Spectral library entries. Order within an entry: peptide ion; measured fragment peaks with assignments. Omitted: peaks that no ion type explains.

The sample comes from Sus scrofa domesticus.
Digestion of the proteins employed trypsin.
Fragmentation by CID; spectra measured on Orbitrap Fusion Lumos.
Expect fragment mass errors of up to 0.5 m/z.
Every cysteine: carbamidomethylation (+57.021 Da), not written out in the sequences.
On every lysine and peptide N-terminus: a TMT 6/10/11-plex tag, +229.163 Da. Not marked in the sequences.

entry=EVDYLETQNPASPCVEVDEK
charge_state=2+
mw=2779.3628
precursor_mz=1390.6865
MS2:
> 505.2;11 <y2+>
> 573.2;29 <b3+>
> 620.2;6 <y3+>
> 719.3;6 <y4+>
> 736.4;12 <b4+>
> 848.3;6 <y5+>
> 849.3;19 <b5+>
> 978.4;30 <b6+>
> 1061.6;5 <b7-H2O+>
> 1079.4;15 <b7+>
> 1186.6;6 <y8-H2O+>
> 1189.5;13 <b8-H2O+>
> 1204.6;100 <y8+>
> 1205.4;16 <y8+ 13C>
> 1207.6;39 <b8+>
> 1291.6;42 <y9+>
> 1292.7;8 <y9+ 13C>
> 1293.6;9 <a9+>
> 1304.6;15 <b9-NH3+>
> 1321.6;71 <b9+>
> 1322.6;19 <b9+ 13C>
> 1459.6;76 <y11+>
> 1460.7;8 <y11+ 13C>
> 1461.6;8 <a11+>
> 1472.5;8 <b11-NH3+>
> 1489.6;20 <b11+>
> 1558.7;21 <b12-H2O+>
> 1573.6;32 <y12+>
> 1574.7;9 <y12+ 13C>
> 1576.6;35 <b12+>
> 1577.6;9 <b12+ 13C>
> 1684.7;6 <y13-NH3+>
> 1802.7;17 <y14+>
> 1931.8;11 <y15+>
$$$$
Conf.: confident, 99%

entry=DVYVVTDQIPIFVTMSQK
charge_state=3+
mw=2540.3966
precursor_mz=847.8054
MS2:
> 376.2;41 <y1+>
> 504.3;37 <y2+>
> 591.1;44 <y3+>
> 631.9;68 <b9++>
> 640.4;56 <y9++>
> 706.2;13 <b4+>
> 722.3;24 <y4+>
> 737.1;23 <b11++>
> 805.3;29 <b5+ or y5-H2O+>
> 823.3;37 <y5+>
> 860.0;32 <b13++>
> 901.6;39 <b14-H2O++>
> 910.5;29 <b14++>
> 922.4;16 <y6+>
> 967.1;87 <b15-H2O++>
> 1019.5;33 <b16++>
> 1069.6;17 <y7+>
> 1083.7;14 <b17++>
> 1149.5;16 <b8+>
> 1261.7;13 <y9-H2O+>
> 1262.6;100 <b9+>
> 1263.7;50 <b9+ 13C>
> 1279.7;44 <y9+>
> 1280.6;20 <y9+ 13C>
$$$$
Conf.: confident, 99%

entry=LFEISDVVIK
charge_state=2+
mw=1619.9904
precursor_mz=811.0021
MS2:
> 343.2;27 <b1+>
> 376.2;77 <y1+>
> 489.5;69 <y2+>
> 588.2;32 <y3+>
> 619.3;78 <b3+>
> 687.5;88 <y4+>
> 802.2;66 <precursor-H2O++>
> 889.5;57 <y6+>
> 934.4;100 <b6+>
> 1002.6;43 <y7+>
> 1033.4;33 <b7+>
> 1131.5;33 <y8+>
> 1132.5;78 <b8+>
> 1245.6;32 <b9+>
> 1278.7;55 <y9+>
$$$$
Conf.: confident, 99%